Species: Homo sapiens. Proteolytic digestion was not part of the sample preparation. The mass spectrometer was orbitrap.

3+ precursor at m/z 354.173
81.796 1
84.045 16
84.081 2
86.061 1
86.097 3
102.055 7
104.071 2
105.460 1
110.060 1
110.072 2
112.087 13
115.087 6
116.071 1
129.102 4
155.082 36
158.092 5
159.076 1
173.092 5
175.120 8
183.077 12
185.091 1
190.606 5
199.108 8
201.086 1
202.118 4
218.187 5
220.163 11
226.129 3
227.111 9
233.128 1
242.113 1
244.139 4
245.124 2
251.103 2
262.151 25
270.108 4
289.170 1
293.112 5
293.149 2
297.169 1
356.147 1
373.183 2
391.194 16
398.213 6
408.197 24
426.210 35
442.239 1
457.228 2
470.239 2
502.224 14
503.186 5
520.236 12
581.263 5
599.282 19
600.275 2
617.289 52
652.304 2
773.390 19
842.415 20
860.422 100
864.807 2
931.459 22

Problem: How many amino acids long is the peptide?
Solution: The peptide is 9 residues long.

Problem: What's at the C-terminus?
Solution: Residue: arginine (R).

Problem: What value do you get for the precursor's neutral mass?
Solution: That works out to 1059.497 Da: (m/z − 1.00728) × 3.

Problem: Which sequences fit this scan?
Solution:
- EASRPEESR (99%)

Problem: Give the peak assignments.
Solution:
* 84.045 = imm(E-H2O)
* 102.055 = a1
* 112.087 = imm(R-NH3)
* 158.092 = y1-NH3
* 159.076 = internal AS
* 173.092 = a2
* 175.120 = y1
* 183.077 = b2-H2O
* 201.086 = b2
* 244.139 = y2-H2O
* 245.124 = y2-NH3
* 262.151 = y2
* 270.108 = b3-H2O
* 356.147 = internal PEE
* 373.183 = y3-H2O
* 391.194 = y3
* 426.210 = b4-H2O
* 457.228 = y8-H2O 2+
* 470.239 = internal SRPE
* 502.224 = y4-H2O
* 520.236 = y4
* 599.282 = y5-H2O
* 617.289 = y5
* 652.304 = b6-H2O
* 773.390 = y6
* 842.415 = y7-H2O
* 860.422 = y7
* 931.459 = y8

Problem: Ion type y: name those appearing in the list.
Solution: y1, y2, y3, y4, y5, y6, y7 and y8.

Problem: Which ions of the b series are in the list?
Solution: b2.